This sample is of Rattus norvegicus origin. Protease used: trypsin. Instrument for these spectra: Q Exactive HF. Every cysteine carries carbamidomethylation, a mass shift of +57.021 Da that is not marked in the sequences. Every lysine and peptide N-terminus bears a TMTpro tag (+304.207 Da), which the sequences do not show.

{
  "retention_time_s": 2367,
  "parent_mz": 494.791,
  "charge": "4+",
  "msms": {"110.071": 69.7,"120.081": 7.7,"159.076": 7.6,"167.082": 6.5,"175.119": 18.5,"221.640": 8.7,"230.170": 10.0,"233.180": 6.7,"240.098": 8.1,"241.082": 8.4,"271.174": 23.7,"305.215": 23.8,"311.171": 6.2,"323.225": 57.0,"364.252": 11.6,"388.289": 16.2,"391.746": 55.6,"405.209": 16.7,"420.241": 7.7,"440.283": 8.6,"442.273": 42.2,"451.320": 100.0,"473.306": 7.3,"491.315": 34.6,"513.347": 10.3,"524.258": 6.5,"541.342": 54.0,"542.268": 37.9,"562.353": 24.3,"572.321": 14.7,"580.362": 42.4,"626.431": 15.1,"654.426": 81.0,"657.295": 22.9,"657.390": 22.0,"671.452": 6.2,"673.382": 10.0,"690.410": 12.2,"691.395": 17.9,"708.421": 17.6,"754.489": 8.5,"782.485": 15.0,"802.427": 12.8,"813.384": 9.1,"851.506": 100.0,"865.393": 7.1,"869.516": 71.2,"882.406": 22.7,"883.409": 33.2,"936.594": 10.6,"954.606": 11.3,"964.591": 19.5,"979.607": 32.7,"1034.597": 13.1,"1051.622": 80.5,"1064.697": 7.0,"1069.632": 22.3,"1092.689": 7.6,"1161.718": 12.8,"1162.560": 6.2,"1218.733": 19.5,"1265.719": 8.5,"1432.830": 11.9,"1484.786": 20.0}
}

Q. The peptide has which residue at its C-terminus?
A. It is lysine (K).

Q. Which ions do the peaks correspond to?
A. y1 +K (451.32), y2 +E (580.36), y3 +Q (708.42), b1 +H (442.27), b1++ (221.64), b2 +V (541.34), b2++ (271.17), b3 +I (654.43), b4 +Q (782.49), b4++ (391.75), b5 +S (869.52), b7 +IS (1069.63), y2-H2O (562.35), y3-H2O (690.41), y3-NH3 (691.40), b5-H2O (851.51), b6-H2O (964.59), b7-H2O (1051.62), a2 (513.35), a3 (626.43), a4 (754.49), int. SA (159.08), immonium H (110.07), intact tag (305.22)

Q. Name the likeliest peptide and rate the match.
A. HVIQSISAQQEK (confident)